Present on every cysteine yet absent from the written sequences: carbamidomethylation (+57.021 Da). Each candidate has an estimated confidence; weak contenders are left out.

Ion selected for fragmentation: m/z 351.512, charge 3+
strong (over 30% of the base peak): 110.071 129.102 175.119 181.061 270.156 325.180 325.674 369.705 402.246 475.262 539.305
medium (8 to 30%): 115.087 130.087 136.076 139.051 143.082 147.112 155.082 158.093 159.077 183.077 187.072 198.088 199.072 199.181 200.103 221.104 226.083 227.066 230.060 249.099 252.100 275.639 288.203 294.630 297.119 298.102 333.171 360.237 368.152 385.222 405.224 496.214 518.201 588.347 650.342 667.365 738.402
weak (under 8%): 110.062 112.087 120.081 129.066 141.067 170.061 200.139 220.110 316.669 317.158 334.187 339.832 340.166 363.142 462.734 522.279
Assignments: 175.119 -> y1 | 288.203 -> y2 | 402.246 -> y3 | 539.305 -> y4 | 270.156 -> y4^2 | 667.365 -> y5 | 334.187 -> y5^2 | 738.402 -> y6 | 369.705 -> y6^2 | 405.224 -> y7^2 | 462.734 -> y8^2 | 158.093 -> y1-NH3 | 385.222 -> y3-NH3 | 522.279 -> y4-NH3 | 650.342 -> y5-NH3 | 325.674 -> y5-NH3^2 | 226.083 -> b2-H2O | 227.066 -> b2-NH3 | 297.119 -> b3-H2O | 298.102 -> b3-NH3 | 496.214 -> b5-H2O | 115.087 -> internal AA-CO | 143.082 -> internal AA | 159.077 -> internal DA-CO | 187.072 -> internal DA | 200.103 -> internal AQ | 110.071 -> H immonium | 112.087 -> R-NH3 immonium
Candidate peptides:
* QDAAQHNLR, probability 99%
Molecular formula: C42H69N17O15
Theoretical neutral mass: 1051.5159 Da
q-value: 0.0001
Observed mass: 1051.514 Da

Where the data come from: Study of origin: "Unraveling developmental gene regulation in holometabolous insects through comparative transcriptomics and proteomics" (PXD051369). This one is from Bombyx mori. Sample details: material: whole animal; time: egg, freshly laid (white); stage: egg. The proteins underwent trypsin digestion. Instrument: Orbitrap Exploris 480; fragmentation: HCD.